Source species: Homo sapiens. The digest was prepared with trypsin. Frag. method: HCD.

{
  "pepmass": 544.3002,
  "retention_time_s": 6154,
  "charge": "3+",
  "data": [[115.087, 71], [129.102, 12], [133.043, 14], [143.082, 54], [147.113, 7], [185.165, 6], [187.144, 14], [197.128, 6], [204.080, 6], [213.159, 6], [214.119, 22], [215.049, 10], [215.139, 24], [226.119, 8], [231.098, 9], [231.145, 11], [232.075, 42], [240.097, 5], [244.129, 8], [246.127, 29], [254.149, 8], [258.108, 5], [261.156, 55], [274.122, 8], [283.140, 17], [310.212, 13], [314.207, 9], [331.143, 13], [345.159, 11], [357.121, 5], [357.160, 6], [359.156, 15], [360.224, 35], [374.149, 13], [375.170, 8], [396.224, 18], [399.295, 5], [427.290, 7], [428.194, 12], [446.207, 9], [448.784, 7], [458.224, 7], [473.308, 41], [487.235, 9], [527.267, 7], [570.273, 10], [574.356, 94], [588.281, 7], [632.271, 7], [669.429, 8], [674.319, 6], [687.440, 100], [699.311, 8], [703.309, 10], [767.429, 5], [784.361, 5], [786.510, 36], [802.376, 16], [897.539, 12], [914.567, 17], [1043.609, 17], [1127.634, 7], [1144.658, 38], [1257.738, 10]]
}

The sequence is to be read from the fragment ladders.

Converting the precursor at m/z 544.3002 (3+) to neutral mass gives 1629.879 Da.

y ions, from the C-terminus, starting at water plus a proton (19.018):
y1 147.113: +128.095 = K
y2 261.156: +114.043 = N
y3 360.224: +99.068 = V
y4 473.308: +113.084 = L/I
y5 574.356: +101.048 = T
y6 687.440: +113.084 = L/I
y7 786.510: +99.070 = V
y8 914.567: +128.057 = Q
y9 1043.609: +129.042 = E
y10 1144.658: +101.049 = T
y11 1257.738: +113.080 = L/I
The last y ion falls 373.15 short of MH+, which corresponds to residues left unassigned

b series read N-terminus first; origin at a proton (1.007):
b 143.082: +142.075 = possibly A + A
b 214.119: +71.037 = A
b 374.149: +160.030 = C(+57.02)
b 487.235: +113.086 = L/I
b 588.281: +101.046 = T

Partial sequence: [gap 142.075]AC[Carbamidomethyl]LTEQVLTLVNK. Read L as L or I.

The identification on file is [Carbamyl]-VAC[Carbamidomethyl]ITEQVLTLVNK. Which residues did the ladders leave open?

142.075 = [Carbamyl]-V (calculated 142.074)
Calculated mass 1629.876 Da; observed 1629.879 Da.

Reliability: 0.99
Fragment matches: 687.440 -> y6; 574.356 -> y5; 115.087 -> a1; 261.156 -> y2; 143.082 -> b1; 232.075 -> int(AC[Carbamidomethyl]); 473.308 -> y4; 1144.658 -> y10; 786.510 -> y7; 360.224 -> y3; 246.127 -> int(C[Carbamidomethyl]I-CO); 215.139 -> int(IT); 214.119 -> b2; 914.567 -> y8; 1043.609 -> y9; 359.156 -> int(TEQ); 187.144 -> int(IT-CO); 133.043 -> imm(C(cam)); 374.149 -> b3; 897.539 -> y8-NH3; 129.102 -> y1-H2O; 345.159 -> int(AC[Carbamidomethyl]I); 570.273 -> b5-H2O; 1257.738 -> y11; 446.207 -> int(AC[Carbamidomethyl]IT); 487.235 -> b4; 314.207 -> int(VLT); 231.098 -> int(TE); 244.129 -> y2-NH3; 274.122 -> int(C[Carbamidomethyl]I); 699.311 -> b6-H2O; 375.170 -> int(C[Carbamidomethyl]IT); 669.429 -> y6-H2O; 427.290 -> int(VLTL); 588.281 -> b5; 448.784 -> y8-H2O²⁺; 458.224 -> int(TEQV); 147.113 -> y1; 1127.634 -> y10-NH3; 185.165 -> int(VL-CO); 204.080 -> int(AC[Carbamidomethyl]-CO); 357.160 -> int(C[Carbamidomethyl]IT-H2O); 197.128 -> int(IT-H2O); 213.159 -> int(VL); 258.108 -> int(EQ); 240.097 -> int(EQ-H2O)